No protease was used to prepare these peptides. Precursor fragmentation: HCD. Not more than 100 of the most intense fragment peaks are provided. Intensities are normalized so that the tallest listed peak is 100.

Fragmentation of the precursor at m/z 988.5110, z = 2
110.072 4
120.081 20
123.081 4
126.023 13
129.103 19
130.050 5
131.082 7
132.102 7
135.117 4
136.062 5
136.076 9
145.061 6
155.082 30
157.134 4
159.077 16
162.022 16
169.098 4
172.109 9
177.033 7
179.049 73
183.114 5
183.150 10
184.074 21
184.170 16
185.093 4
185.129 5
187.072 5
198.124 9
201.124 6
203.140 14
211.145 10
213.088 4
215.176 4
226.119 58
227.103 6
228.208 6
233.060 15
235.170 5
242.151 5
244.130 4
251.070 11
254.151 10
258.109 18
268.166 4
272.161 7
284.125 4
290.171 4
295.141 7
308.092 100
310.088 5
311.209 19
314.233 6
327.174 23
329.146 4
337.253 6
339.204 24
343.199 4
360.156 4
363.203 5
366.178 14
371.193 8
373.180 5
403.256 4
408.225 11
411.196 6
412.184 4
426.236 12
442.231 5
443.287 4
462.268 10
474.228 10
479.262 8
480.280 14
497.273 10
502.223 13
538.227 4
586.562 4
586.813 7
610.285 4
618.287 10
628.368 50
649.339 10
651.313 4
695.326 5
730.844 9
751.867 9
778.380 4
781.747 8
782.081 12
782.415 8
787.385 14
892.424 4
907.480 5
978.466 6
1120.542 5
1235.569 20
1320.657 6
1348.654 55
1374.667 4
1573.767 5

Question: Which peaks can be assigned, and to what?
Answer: y1 +L at 132.102 | y2 +A at 203.140 | y3 +S at 290.171 | y4 +L at 403.256 | y7 +PGA at 628.368 | b2 +AD at 187.072 | b3 +A at 258.109 | b4 +L at 371.193 | b5 +A at 442.231 | b10 at 892.424 | b12 +LD at 1120.542 | b13 +D at 1235.569 | b13(2+) at 618.287 | b14 +L at 1348.654 | b16(2+) +PG at 751.867 | b17 +A at 1573.767 | b17(2+) at 787.385 | y2-H2O at 185.129 | y3-H2O at 272.161 | b7-NH3 at 610.285 | b17-H2O(2+) at 778.380 | a2 at 159.077 | a4 at 343.199 | a14 at 1320.657 | internal-PGA at 226.119 | internal-GAL at 242.151 | internal-LPG at 268.166 | internal-LPGA at 339.204 | internal-HLD at 366.178 | internal-PGALS at 426.236 | internal-PGALSA at 497.273 | immonium H at 110.072

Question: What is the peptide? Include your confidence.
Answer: ADALANAAGHLDDLPGALSAL
Reliability: firm, 99%
Alternatives: none close

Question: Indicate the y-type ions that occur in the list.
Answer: y1, y2, y3, y4 and y7.